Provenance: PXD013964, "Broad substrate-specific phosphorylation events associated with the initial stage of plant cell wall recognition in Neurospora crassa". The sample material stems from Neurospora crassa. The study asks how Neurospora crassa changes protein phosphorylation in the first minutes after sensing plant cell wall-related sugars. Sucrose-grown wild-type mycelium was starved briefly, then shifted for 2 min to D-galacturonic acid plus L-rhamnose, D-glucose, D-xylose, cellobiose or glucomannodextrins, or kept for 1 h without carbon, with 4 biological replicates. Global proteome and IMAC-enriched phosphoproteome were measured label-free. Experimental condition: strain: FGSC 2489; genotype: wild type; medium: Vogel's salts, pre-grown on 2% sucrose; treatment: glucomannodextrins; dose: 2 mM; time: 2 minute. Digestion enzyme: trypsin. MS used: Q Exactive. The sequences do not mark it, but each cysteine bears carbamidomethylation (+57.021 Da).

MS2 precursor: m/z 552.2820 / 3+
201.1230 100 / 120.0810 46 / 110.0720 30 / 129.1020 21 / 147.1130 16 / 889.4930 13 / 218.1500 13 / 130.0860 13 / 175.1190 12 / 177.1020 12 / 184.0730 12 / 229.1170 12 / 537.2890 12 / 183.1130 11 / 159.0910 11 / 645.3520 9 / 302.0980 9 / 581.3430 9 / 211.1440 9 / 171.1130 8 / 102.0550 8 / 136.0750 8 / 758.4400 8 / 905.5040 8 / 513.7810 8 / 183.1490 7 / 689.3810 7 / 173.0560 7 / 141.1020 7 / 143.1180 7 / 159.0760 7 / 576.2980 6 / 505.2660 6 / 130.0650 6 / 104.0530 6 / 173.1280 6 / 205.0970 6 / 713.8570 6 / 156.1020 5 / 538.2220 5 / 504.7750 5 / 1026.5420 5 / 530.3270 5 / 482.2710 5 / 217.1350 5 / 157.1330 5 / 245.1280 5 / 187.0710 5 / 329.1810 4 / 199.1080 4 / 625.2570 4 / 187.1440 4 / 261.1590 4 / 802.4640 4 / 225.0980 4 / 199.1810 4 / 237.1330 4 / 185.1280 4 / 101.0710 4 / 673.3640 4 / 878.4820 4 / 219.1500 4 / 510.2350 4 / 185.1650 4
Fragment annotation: 102.0550 = E immonium, 110.0720 = H immonium, 129.1020 = y1-H2O, 130.0860 = y1-NH3, 143.1180 = LG-CO internal, 147.1130 = y1, 157.1330 = LA-CO internal, 159.0760 = AS internal, 171.1130 = LG internal, 173.0560 = GD internal, 185.1280 = LA internal, 201.1230 = a2, 218.1500 = y2, 225.0980 = HS internal, 229.1170 = b2, 237.1330 = VH internal, 302.0980 = GDE internal, 329.1810 = y3-H2O, 504.7750 = y10-H2O++, 505.2660 = y5, 513.7810 = y10++, 576.2980 = y6, 689.3810 = y7, 713.8570 = y14++, 802.4640 = y8, 889.4930 = y9, 1026.5420 = y10
First choice: DLGDEVHSILASAEAK - near certain, 99%
Mods: none
Formula: C70H115N19O27
Theoretical neutral mass: 1653.8210 Da
Precursor mass error: +1.9 ppm
Cleavages seen: 9 of 15
Species: Neurospora crassa
Measured neutral mass: 1653.824 Da